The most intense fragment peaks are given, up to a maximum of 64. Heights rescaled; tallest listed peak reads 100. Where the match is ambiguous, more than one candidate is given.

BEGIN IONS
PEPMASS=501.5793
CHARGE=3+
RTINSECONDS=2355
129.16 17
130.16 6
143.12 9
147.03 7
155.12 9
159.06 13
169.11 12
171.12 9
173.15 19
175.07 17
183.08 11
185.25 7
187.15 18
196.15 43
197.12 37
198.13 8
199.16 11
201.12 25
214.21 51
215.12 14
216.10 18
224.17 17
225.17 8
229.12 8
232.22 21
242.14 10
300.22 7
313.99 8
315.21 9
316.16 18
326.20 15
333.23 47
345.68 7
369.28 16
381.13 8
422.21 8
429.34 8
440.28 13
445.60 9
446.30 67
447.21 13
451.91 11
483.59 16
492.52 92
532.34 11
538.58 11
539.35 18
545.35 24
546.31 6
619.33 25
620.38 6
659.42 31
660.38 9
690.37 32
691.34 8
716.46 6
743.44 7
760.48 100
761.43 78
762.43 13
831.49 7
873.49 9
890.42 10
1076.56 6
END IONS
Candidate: EALLDAEAASYHGR
Confidence in the match: firm
Elemental formula: C64H99N19O23; Intensity explained: 24%; Backbone bonds with an ion: 10 of 13; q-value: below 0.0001; Protein match: Phosphogluconate dehydratase (edd, A0QP89); Position in protein: 208-221; Species: Mycolicibacterium smegmatis; Observed mass: 1501.716 Da
Fragment matches:
| m/z | ion |
|---|---|
| 175.07 | y1+ |
| 232.22 | y2+ |
| 369.28 | y3+ |
| 185.25 | y3++ |
| 532.34 | y4+ |
| 619.33 | y5+ |
| 690.37 | y6+ |
| 345.68 | y6++ |
| 381.13 | y7++ |
| 890.42 | y8+ |
| 445.60 | y8++ |
| 1076.56 | y10+ |
| 201.12 | b2+ |
| 214.21 | y2-H2O+ |
| 743.44 | y7-H2O+ |
| 183.08 | b2-H2O+ |
| 173.15 | a2+ |
| 620.38 | y5+ isotope |
| 691.34 | y6+ isotope |

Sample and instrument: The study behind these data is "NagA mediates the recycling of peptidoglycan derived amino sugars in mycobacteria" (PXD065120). This one is from Mycolicibacterium smegmatis. The sample: material: whole cells; medium: Middlebrook 7H9; time: mid-exponential phase (OD600 0.8); genotype: wild type. The digest was prepared with trypsin. Acquisition was done on Orbitrap Fusion. Fragment masses are of low resolution, good to about 0.5 m/z.